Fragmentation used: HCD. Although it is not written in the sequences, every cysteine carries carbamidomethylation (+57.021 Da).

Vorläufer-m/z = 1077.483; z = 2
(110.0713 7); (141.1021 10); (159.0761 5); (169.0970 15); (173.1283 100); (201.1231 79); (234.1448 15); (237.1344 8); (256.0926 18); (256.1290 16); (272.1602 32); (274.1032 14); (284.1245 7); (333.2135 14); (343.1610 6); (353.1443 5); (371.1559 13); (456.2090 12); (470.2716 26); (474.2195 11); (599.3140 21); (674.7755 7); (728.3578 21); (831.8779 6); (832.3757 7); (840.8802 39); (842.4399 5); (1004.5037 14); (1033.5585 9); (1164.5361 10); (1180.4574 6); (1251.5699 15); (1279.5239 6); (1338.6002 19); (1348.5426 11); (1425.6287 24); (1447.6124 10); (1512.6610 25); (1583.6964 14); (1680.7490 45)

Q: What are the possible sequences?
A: SIASDPASSSSCYLEEHVSK (99%)

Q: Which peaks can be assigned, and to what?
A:
110.0713 H immonium
141.1021 internal PA-CO
159.0761 internal AS
169.0970 internal PA
173.1283 a2
201.1231 b2
234.1448 y2
237.1344 internal HV
256.0926 internal ASD-H2O
256.1290 internal PAS
272.1602 b3
274.1032 internal ASD
284.1245 internal DPA
333.2135 y3
343.1610 internal PASS
371.1559 internal ASDP
456.2090 b5-H2O
470.2716 y4
474.2195 b5
599.3140 y5
728.3578 y6
831.8779 y15-H2O^2+
832.3757 y15-H2O^2+ iso1
840.8802 y15^2+
1004.5037 y8
1164.5361 y9
1251.5699 y10
1338.6002 y11
1425.6287 y12
1512.6610 y13
1583.6964 y14
1680.7490 y15

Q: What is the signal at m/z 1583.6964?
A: Identity of m/z 1583.6964: y14 - the last 14 residues (ASSSSCYLEEHVSK), charge 1+.